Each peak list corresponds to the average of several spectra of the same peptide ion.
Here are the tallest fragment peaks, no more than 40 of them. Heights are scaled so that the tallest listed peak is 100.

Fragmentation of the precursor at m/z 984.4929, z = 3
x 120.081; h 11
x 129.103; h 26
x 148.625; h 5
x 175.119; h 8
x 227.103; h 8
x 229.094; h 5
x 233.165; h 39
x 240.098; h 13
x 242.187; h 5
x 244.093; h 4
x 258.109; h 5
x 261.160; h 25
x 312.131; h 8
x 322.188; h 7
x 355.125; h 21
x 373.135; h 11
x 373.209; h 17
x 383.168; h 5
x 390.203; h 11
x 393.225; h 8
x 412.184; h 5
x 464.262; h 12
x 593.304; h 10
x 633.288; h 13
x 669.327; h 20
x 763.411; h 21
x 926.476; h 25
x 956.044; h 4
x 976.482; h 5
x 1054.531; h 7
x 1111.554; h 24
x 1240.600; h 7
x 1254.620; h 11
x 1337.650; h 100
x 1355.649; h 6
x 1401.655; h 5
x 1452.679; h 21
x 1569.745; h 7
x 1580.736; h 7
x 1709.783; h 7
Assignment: LKSDPYAFEAQMRPETASLIC(cam)GLPEK, low
Ions assigned:
x 120.081; h 11; id imm F
x 129.103; h 26; id y1-H2O
x 148.625; h 5; id unassigned
x 175.119; h 8; id unassigned
x 227.103; h 8; id unassigned
x 229.094; h 5; id unassigned
x 233.165; h 39; id unassigned
x 240.098; h 13; id unassigned
x 242.187; h 5; id b2
x 244.093; h 4; id unassigned
x 258.109; h 5; id unassigned
x 261.160; h 25; id unassigned
x 312.131; h 8; id unassigned
x 322.188; h 7; id unassigned
x 355.125; h 21; id unassigned
x 373.135; h 11; id unassigned
x 373.209; h 17; id y3
x 383.168; h 5; id unassigned
x 390.203; h 11; id unassigned
x 393.225; h 8; id unassigned
x 412.184; h 5; id unassigned
x 464.262; h 12; id unassigned
x 593.304; h 10; id unassigned
x 633.288; h 13; id unassigned
x 669.327; h 20; id unassigned
x 763.411; h 21; id unassigned
x 926.476; h 25; id unassigned
x 956.044; h 4; id unassigned
x 976.482; h 5; id unassigned
x 1054.531; h 7; id unassigned
x 1111.554; h 24; id unassigned
x 1240.600; h 7; id unassigned
x 1254.620; h 11; id y22 2+
x 1337.650; h 100; id unassigned
x 1355.649; h 6; id y24 2+
x 1401.655; h 5; id unassigned
x 1452.679; h 21; id unassigned
x 1569.745; h 7; id unassigned
x 1580.736; h 7; id unassigned
x 1709.783; h 7; id unassigned

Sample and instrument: Species of origin: Escherichia coli. Fragmentation was done with HCD.